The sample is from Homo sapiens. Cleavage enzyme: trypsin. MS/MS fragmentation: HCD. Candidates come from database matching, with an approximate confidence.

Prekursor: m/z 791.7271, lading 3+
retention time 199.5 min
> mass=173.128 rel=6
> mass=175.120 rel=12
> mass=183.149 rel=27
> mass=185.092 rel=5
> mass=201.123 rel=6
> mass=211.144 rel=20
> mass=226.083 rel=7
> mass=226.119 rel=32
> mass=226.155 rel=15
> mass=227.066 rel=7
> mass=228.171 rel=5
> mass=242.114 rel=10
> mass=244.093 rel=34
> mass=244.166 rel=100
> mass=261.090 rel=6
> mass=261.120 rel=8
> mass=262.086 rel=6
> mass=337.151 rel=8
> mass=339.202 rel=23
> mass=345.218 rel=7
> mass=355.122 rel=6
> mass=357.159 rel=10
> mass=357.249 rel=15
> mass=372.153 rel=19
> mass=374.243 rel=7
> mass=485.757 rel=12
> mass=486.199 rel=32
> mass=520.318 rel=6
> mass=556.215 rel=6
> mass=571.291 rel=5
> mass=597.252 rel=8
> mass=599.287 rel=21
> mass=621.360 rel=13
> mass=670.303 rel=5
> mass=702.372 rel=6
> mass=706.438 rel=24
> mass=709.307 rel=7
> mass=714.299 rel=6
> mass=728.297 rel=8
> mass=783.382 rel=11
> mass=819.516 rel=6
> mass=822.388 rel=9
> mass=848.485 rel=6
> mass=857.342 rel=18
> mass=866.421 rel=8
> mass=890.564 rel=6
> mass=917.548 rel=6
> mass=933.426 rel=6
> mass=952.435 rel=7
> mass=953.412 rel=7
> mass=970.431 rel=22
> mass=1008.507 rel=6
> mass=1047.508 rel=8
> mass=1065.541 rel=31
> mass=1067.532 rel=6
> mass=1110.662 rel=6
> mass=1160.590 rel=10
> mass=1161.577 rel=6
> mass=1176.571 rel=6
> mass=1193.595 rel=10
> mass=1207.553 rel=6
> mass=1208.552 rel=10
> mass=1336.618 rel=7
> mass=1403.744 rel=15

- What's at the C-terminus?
  That is lysine (K).

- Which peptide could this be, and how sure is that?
  DQQPQMELPLQGC[Carbamidomethyl]NITYIPK
Match confidence: 0.99

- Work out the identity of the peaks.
  int. LP-CO: 183.15
int. LP: 211.14
b2-H2O: 226.08
int. QP: 226.12
y2-H2O: 226.16
b2-NH3: 227.07
b2: 244.09
y2: 244.17
int. ME: 261.09
int. PLQ: 339.20
b3-NH3: 355.12
int. PQM: 357.16
y3: 357.25
b3: 372.15
int. PQME: 486.20
y4: 520.32
b5: 597.25
int. PQMEL: 599.29
y5: 621.36
y12++: 702.37
b6: 728.30
y7: 848.49
b7: 857.34
b8-H2O: 952.44
b8-NH3: 953.41
b8: 970.43
y8: 1008.51
y9: 1065.54
y10-NH3: 1176.57
y10: 1193.60
y12: 1403.74

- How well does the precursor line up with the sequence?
  Theoretical m/z = 791.7241, thus error = +3.8 ppm.

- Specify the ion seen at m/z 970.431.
  m/z 970.431 = b8; the first 8 residues (DQQPQMEL), charge 1+.

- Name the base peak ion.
  That's y2 at m/z 244.166, in other words the last 2 residues (PK), charge 1+.